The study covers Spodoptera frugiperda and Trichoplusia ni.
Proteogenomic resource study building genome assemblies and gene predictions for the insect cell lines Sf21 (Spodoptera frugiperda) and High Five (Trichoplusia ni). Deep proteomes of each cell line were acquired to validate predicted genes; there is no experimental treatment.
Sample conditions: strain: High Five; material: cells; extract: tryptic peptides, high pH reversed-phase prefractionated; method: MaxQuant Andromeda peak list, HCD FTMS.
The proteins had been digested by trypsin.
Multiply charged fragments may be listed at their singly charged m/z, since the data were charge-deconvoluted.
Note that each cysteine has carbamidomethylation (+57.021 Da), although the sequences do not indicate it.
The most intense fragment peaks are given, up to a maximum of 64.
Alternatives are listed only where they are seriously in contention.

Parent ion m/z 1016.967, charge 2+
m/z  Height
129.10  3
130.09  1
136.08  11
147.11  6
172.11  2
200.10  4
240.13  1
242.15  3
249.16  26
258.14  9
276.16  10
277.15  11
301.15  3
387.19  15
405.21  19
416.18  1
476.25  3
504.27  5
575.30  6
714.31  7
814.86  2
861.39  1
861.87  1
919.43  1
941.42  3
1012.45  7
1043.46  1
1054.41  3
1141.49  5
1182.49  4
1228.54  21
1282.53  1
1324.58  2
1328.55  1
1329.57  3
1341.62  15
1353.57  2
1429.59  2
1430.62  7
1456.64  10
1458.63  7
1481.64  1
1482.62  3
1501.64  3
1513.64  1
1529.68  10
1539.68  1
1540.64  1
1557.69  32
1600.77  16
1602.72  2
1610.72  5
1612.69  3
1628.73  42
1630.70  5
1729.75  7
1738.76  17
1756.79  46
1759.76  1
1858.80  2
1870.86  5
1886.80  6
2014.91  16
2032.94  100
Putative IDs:
* YIQATDLSEASQEAVEEK with a sodium ion in place of a proton (+21.982 Da) (unlocalised) (0.90)
Assigned peaks:
2032.94,p
1756.79,y16
1628.73,b15
1557.69,y14
249.16,a2
1228.54,y11
405.21,b3
1738.76,y16-H2O
1341.62,y12
387.19,y3-H2O
277.15,b2
136.08,Y immonium
276.16,y2
1529.68,b14
1456.64,y13
258.14,y2-H2O
1458.63,b13
1886.80,b17
147.11,y1
575.30,y5
504.27,y4
1141.49,y10
1610.72,b15-H2O
200.10,internal QA
129.10,y1-H2O
476.25,b4
242.15,internal IQ
301.15,internal QAT
1324.58,y12-NH3
172.11,internal QA-CO
814.86,y15^2
1043.46,b9
919.43,y8
416.18,internal QATD
1539.68,y14-H2O
1540.64,y14-NH3
130.09,y1-NH3